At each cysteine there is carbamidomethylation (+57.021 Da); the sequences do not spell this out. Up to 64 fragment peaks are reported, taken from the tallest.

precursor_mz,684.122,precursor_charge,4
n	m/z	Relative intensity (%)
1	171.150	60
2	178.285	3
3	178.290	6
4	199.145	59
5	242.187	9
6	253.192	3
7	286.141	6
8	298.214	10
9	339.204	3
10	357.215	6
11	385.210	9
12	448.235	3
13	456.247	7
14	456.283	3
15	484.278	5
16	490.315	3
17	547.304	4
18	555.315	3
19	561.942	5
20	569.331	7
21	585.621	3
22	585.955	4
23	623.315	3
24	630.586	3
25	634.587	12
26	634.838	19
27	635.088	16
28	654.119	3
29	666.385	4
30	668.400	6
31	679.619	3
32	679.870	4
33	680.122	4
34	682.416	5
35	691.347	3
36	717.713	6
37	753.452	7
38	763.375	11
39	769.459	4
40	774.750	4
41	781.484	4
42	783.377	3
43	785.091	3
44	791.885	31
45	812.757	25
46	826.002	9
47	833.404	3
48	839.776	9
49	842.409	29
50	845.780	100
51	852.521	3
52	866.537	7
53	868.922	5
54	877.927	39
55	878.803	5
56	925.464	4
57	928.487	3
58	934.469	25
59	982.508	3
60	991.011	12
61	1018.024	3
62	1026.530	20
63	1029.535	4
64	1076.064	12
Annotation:
| m/z | ion |
|---|---|
| 171.150 | a2 |
| 199.145 | b2 |
| 286.141 | int. N[+0.9840]GI |
| 298.214 | b3 |
| 385.210 | int. VN[+0.9840]GI |
| 448.235 | y4 |
| 547.304 | y5 |
| 561.942 | y16³⁺ |
| 585.621 | y17³⁺ |
| 585.955 | y17³⁺ 13C |
| 623.315 | y18³⁺ |
| 634.587 | y25⁴⁺ |
| 634.838 | y25⁴⁺ 13C |
| 635.088 | y25⁴⁺ 13C2 |
| 679.619 | precursor-H2O⁴⁺ |
| 679.870 | precursor-NH3⁴⁺ |
| 680.122 | precursor-NH3⁴⁺ 13C |
| 682.416 | b7 |
| 691.347 | y12²⁺ |
| 717.713 | y21³⁺ |
| 753.452 | b8 |
| 763.375 | y14²⁺ |
| 783.377 | y15-NH3²⁺ |
| 791.885 | y15²⁺ |
| 812.757 | y24³⁺ |
| 833.404 | y16-H2O²⁺ |
| 842.409 | y16²⁺ |
| 845.780 | y25³⁺ |
| 866.537 | b9 |
| 868.922 | y17-H2O²⁺ |
| 877.927 | y17²⁺ |
| 878.803 | y26³⁺ |
| 925.464 | y18-H2O²⁺ |
| 928.487 | y8 |
| 934.469 | y18²⁺ |
| 982.508 | y19-NH3²⁺ |
| 991.011 | y19²⁺ |
| 1018.024 | y20-NH3²⁺ |
| 1026.530 | y20²⁺ |
| 1029.535 | y9 |
| 1076.064 | y21²⁺ |
Putative IDs: {"VVVN[+0.9840]GIVALLATGGSTNHTMHLVAMAR": "probable"}
Modifications: deamidation on N4
Source protein: Phosphogluconate dehydratase (edd, P0ADF7)
Organism: Escherichia coli
Observed mass: 2732.459 Da
Stretches of unproven order: N4-I6, G14-S15, T16-H18, M20-L22, A24-R27

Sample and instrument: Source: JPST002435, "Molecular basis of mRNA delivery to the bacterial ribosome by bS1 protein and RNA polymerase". Sample species: Escherichia coli. Recorded for this sample: fraction: peptide SEC fraction 6. The digest was prepared with trypsin. The mass spectrometer used was Orbitrap Fusion Lumos, with HCD as the fragmentation method.